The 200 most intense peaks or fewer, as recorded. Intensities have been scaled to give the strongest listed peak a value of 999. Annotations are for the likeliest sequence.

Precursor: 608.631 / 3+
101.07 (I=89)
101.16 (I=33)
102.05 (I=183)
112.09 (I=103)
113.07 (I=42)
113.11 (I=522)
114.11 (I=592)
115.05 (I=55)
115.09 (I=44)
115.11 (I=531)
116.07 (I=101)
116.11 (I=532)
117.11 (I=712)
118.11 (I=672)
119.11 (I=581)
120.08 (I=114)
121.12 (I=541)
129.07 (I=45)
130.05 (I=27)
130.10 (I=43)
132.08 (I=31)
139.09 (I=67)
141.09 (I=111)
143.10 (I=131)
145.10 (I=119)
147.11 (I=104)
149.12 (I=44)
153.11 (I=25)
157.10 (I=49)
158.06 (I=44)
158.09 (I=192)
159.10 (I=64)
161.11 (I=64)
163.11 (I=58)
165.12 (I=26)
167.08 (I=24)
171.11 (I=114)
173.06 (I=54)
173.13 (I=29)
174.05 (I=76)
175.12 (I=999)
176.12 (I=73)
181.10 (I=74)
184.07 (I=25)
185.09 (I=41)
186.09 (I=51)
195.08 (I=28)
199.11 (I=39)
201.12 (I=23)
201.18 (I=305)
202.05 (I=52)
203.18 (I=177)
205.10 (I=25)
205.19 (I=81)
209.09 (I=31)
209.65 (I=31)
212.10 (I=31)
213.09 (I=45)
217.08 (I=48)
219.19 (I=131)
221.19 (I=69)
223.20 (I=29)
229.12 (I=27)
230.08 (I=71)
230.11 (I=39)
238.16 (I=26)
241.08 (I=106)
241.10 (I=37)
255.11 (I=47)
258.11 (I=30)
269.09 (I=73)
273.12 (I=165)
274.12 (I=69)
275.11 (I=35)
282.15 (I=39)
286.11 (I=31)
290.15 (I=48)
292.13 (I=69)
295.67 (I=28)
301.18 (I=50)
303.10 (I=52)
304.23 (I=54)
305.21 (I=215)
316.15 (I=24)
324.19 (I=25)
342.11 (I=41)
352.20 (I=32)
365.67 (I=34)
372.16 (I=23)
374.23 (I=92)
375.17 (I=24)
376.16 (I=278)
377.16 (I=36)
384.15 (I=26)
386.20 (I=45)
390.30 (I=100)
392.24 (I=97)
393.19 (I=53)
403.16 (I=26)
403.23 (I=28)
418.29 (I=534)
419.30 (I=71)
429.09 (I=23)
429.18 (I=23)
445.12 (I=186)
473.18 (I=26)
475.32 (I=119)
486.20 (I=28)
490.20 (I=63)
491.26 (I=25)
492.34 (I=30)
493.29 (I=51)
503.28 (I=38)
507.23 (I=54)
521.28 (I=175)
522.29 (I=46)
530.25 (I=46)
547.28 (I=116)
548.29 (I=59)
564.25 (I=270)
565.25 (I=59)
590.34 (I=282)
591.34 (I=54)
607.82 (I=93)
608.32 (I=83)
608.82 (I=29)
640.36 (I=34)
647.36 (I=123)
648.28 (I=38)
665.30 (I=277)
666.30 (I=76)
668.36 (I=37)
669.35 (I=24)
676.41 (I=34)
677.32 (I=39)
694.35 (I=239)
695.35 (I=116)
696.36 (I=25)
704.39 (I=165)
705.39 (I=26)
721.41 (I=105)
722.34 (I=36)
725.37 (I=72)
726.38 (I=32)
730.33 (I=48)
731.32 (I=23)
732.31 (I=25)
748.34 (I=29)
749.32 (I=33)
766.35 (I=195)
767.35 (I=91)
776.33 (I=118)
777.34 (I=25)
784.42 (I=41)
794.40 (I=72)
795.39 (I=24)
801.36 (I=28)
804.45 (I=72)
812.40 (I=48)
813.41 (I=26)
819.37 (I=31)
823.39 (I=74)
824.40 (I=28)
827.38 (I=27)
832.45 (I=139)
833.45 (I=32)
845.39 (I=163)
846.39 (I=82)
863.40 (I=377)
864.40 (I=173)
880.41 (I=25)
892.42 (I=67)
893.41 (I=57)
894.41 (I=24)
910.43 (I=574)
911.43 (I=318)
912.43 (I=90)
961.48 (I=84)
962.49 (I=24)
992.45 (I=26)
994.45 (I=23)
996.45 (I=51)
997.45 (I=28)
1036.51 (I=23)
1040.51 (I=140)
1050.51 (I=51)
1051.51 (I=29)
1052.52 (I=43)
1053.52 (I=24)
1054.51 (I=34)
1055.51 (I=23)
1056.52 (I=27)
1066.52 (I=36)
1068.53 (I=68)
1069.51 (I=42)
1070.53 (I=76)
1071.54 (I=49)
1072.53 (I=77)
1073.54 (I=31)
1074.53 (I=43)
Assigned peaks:
175.12 → y1
393.19 → y2
507.23 → y3
564.25 → y4
665.30 → y5
766.35 → y6
863.40 → y7
992.45 → y8
418.29 → b1
475.32 → b2
590.34 → b3
647.36 → b4
704.39 → b5
832.45 → b6
961.48 → b7
158.09 → y1-NH3
376.16 → y2-NH3
490.20 → y3-NH3
748.34 → y6-H2O
749.32 → y6-NH3
375.17 → y6-NH3(2+)
845.39 → y7-H2O
390.30 → a1
804.45 → a6
912.43 → precursor(2+)
115.05 → int(GG)
171.11 → int(PT-CO)
173.06 → int(GD)
181.10 → int(PT-H2O)
186.09 → int(GQ)
199.11 → int(PT)
230.08 → int(GDG)
230.11 → int(QE-CO)
255.11 → int(TGN-H2O)
258.11 → int(QE)
273.12 → int(TGN)
101.07 → imm(Q)
102.05 → imm(E)
112.09 → imm(R-NH3)
305.21 → whole tag
113.11 → reporter
114.11 → reporter
115.11 → reporter
116.11 → reporter
117.11 → reporter
118.11 → reporter
119.11 → reporter
121.12 → reporter
176.12 → y1 isotope
274.12 → int(TGN) isotope
377.16 → y2-NH3 isotope
419.30 → b1 isotope
565.25 → y4 isotope
591.34 → b3 isotope
666.30 → y5 isotope
705.39 → b5 isotope
767.35 → y6 isotope
833.45 → b6 isotope
846.39 → y7-H2O isotope
864.40 → y7 isotope
962.49 → b7 isotope
Putative peptide: (+304.21)-IGDGGQEPTTGNW(+31.99)R
Chance of being right: 90%
Lower-ranked matches: none close
Mods: an iTRAQ 8-plex tag on the N-terminus and dioxidation on W13; Formula: C69[13C]7H118N23[15N]O28; Explained intensity: 58%; Protein: Dynamin-1-like protein (Dnm1l, O35303); Protein positions: 596-609

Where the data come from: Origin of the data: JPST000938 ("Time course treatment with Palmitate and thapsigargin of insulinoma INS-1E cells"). Taxon: Rattus rattus. Sample conditions: material: INS-1E insulinoma cells; strain: INS-1E. Enzymatic digestion was performed using trypsin. MS2 spectra: HCD, acquired on LTQ Orbitrap Velos.